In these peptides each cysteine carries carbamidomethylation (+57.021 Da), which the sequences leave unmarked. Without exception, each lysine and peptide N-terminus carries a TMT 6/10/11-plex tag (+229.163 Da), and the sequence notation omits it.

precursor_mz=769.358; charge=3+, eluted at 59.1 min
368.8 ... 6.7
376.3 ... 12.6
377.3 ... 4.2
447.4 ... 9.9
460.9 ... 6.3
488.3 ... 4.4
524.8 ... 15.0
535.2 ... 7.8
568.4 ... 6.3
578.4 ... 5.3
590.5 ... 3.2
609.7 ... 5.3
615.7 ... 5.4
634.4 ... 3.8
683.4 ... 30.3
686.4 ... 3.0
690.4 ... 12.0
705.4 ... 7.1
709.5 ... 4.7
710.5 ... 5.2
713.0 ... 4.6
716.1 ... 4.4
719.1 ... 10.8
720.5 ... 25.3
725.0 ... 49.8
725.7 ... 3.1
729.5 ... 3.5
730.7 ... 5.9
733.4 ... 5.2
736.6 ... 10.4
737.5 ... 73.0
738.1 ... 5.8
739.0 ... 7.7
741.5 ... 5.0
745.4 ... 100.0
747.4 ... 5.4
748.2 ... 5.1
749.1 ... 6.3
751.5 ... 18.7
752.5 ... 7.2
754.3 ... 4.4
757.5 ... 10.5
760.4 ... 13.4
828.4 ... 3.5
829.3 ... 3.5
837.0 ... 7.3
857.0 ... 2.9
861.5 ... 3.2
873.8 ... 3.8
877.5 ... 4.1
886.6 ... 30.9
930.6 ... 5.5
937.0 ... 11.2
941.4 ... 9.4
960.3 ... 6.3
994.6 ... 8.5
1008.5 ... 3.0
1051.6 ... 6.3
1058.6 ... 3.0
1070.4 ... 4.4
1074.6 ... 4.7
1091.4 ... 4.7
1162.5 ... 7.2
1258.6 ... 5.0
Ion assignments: 535.2 (y5), 634.4 (y6 +V), 941.4 (y8 +CF), 1070.4 (y9 +E), 1258.6 (y11 +ST), 736.6 (b5), 524.8 (b9++), 568.4 (b10++ +S), 683.4 (b12++ +TE), 837.0 (b14++ +CF), 886.6 (b15++ +V), 937.0 (b16++ +T), 1051.6 (b18++ +DN), 994.6 (b17++ or y19-H2O++)
Top hit: AHIANPSGASTECFVTDNAD, 99%
Share of listed intensity explained: 23%; Precursor neutral mass: 2305.052 Da; Peptide ends: one end was not made by the enzyme

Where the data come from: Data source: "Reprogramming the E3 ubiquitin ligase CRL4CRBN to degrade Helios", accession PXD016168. The sample was obtained from Homo sapiens. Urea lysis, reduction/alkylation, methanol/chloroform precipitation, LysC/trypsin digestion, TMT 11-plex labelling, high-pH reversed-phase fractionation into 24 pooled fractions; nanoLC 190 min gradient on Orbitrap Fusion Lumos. Sample conditions: run type: fraction series; strain: Jurkat; material: cells; health: T-cell acute lymphoblastic leukemia cell line; time: 4 hours; tmt channels: vehicle (DMSO) x3, ALV1 1 µM, ALV2 1 µM; fraction: 11. The peptides result from digestion with trypsin. Measured on Orbitrap Fusion Lumos (CID). Fragments were measured at unit resolution, so match them within 0.5 m/z.